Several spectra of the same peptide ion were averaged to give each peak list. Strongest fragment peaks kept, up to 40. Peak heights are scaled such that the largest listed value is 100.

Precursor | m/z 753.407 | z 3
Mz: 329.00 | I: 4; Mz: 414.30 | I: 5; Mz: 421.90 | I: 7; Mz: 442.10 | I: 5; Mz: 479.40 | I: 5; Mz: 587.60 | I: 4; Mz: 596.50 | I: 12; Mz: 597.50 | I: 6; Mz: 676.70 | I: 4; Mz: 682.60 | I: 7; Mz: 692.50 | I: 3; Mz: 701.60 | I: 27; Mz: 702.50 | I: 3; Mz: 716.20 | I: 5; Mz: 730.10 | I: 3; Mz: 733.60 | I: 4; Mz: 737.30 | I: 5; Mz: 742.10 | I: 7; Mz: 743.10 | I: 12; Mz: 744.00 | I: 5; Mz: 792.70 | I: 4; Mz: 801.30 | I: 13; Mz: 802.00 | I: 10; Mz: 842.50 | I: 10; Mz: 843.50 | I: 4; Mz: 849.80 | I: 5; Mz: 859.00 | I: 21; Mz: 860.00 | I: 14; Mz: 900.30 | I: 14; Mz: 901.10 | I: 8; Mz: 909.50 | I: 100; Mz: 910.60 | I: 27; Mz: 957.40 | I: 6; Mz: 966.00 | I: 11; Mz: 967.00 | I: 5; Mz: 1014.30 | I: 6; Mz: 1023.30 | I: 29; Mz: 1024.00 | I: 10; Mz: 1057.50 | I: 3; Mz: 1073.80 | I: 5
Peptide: ITNITDVTPIPHNGC[+57.0215]RPPKK
Probability: 0.90
Alternative assignments: none found
PTMs: carbamidomethylation on C15
Molecular formula: C98H164N30O29S
Calculated monoisotopic mass: 2257.2001 Da
Explained intensity: 18%
Cleavages seen: 5 of 19
From protein: Small ribosomal subunit protein uS11 (rpsK, P0A7R9)
Protein positions: 107-126
Ion assignments: 842.50 -> y7; 421.90 -> y7++; 801.30 -> y14++; 966.00 -> y17++; 329.00 -> b3; 442.10 -> b4; 737.30 -> b14++; 414.30 -> a4; 900.30 -> y16-H2O++ or y16-NH3++; 843.50 -> y7 iso1

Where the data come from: The sample was obtained from Escherichia coli. The technique used to fragment the peptides was CID. The fragment scans are low resolution (about ±0.5 m/z).